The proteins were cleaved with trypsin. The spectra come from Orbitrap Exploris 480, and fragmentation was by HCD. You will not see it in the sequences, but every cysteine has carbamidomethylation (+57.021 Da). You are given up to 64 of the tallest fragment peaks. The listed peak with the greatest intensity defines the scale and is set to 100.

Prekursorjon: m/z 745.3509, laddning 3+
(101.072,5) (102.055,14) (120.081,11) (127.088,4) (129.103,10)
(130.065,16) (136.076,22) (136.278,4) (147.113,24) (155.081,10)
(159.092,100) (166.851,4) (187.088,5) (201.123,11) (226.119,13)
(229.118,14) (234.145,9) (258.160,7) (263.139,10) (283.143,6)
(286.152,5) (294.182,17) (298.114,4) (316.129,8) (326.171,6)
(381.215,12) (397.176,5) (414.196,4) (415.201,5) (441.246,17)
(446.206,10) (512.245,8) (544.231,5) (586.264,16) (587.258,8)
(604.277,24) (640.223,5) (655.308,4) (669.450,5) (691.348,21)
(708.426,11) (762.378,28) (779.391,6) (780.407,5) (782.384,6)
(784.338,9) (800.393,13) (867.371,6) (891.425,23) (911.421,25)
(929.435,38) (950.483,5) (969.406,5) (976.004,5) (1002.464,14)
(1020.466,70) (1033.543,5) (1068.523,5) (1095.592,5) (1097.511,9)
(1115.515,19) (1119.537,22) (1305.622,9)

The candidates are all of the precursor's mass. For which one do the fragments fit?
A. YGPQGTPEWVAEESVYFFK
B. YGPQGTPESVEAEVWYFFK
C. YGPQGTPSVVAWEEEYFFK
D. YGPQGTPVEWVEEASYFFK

It is D, YGPQGTPVEWVEEASYFFK.

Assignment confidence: 99%
Annotation:
101.072	immonium Q
102.055	immonium E
120.081	immonium F
127.088	GP-CO internal
129.103	y1-H2O
136.076	immonium Y
147.113	y1
155.081	GP internal
159.092	immonium W
201.123	VE-CO internal
226.119	PQ internal
229.118	VE internal
294.182	y2
316.129	EW internal
326.171	PVE internal
415.201	VEW internal
441.246	y3
446.206	b4
586.264	b6-H2O
604.277	b6
691.348	y5
762.378	y6
782.384	b8-H2O
800.393	b8
891.425	y7
911.421	b9-H2O
929.435	b9
1002.464	y8-H2O
1020.466	y8
1097.511	b10-H2O
1115.515	b10
1119.537	y9
1305.622	y10